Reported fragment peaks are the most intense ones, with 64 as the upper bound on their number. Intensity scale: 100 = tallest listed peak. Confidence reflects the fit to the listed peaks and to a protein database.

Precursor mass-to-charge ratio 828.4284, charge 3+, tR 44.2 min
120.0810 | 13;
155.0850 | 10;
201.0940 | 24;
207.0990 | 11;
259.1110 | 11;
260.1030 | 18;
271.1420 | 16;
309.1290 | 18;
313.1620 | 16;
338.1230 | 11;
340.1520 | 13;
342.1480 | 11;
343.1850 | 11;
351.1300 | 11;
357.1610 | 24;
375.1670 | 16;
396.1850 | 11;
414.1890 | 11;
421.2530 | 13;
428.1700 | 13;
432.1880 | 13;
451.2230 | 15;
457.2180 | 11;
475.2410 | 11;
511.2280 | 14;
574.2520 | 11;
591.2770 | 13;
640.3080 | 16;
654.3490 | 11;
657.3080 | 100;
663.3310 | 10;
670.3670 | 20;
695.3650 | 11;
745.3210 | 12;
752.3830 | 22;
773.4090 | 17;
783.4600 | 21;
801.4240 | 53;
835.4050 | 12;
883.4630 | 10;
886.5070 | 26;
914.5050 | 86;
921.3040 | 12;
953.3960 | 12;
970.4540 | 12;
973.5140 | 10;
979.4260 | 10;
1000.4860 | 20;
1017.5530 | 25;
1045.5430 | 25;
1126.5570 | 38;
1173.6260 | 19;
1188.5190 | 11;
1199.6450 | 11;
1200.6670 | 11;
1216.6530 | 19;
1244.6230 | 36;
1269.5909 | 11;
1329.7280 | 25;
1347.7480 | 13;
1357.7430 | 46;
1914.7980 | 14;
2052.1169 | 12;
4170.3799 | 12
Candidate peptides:
* MRMATPLLMQALPMGALPQGPMQ (0.90)
Elemental formula: C107H183N29O28S5 | Theoretical neutral mass: 2482.2391 Da | Taxon: Homo sapiens | Measured neutral mass: 2482.263 Da | Residues the ladder does not order: M1-T5, P6-L7, P13-L17, P18-Q19, P21-Q23
Annotation:
| m/z | ion |
|---|---|
| 375.1670 | y3 |
| 432.1880 | y4 |
| 657.3080 | y6 |
| 1126.5570 | y11 |
| 591.2770 | b5 |
| 801.4240 | b7 |
| 914.5050 | b8 |
| 1045.5430 | b9 |
| 1173.6260 | b10 |
| 1244.6230 | b11 |
| 1357.7430 | b12 |
| 2052.1169 | b19 |
| 357.1610 | y3-H2O |
| 414.1890 | y4-H2O |
| 201.0940 | b3-H2O++ |
| 574.2520 | b5-NH3 |
| 670.3670 | b12-H2O++ |
| 1017.5530 | b19-H2O++ |
| 886.5070 | a8 |
| 1216.6530 | a11 |
| 1329.7280 | a12 |
| 155.0850 | int GP |

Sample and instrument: Sample: Homo sapiens. The sample: run type: fraction series; strain: IHW09023; material: HLA-homozygous B lymphoblastoid cells; medium: RPMI with 15% fetal bovine serum and sodium pyruvate; extract: HLA-DQ-bound peptides (SPVL3 antibody affinity eluate); fraction: RP-HPLC fraction 27. Digestion enzyme: none used. For these measurements the instrument was TripleTOF 5600.